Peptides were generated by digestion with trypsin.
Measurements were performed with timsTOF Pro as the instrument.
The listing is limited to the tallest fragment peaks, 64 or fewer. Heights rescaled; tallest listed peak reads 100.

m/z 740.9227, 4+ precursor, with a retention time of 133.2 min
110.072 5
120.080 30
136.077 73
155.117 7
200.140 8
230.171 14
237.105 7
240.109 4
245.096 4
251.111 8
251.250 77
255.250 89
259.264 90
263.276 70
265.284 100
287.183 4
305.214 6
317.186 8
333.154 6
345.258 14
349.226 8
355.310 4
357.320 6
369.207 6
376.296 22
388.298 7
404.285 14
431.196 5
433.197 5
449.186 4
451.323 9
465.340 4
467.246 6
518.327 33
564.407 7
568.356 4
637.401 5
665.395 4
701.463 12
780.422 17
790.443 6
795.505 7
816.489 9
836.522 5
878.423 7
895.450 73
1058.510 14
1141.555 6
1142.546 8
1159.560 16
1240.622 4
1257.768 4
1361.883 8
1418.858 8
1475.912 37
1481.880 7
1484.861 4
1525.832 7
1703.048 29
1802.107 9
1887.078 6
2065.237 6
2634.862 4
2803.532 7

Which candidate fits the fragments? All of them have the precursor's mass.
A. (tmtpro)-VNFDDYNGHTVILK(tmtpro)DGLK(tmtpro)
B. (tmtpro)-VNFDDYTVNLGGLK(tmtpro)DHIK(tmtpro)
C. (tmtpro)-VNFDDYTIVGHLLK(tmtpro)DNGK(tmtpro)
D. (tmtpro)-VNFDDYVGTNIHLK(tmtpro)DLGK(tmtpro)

(tmtpro)-VNFDDYTVNLGGLK(tmtpro)DHIK(tmtpro), candidate B. Matching b and y ions: 8 for A, 16 for B, 10 for C and 7 for D.

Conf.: firm, 99%
Annotation: 451.323: y1 +K(tmtpro) | 564.407: y2 +I | 701.463: y3 +H | 816.489: y4 +D | 1361.883: y6 +LK(tmtpro) | 1475.912: y8 +GG | 1703.048: y10 +NL | 568.356: y10^3 | 1802.107: y11 +V | 404.285: b1 +(tmtpro)-V | 518.327: b2 +N | 665.395: b3 +F | 780.422: b4 +D | 895.450: b5 +D | 1058.510: b6 +Y | 1159.560: b7 +T | 878.423: b5-NH3 | 1141.555: b7-H2O | 1142.546: b7-NH3 | 1240.622: b8-H2O | 637.401: a3 | 110.072: immonium H | 120.080: immonium F | 136.077: immonium Y | 305.214: whole tag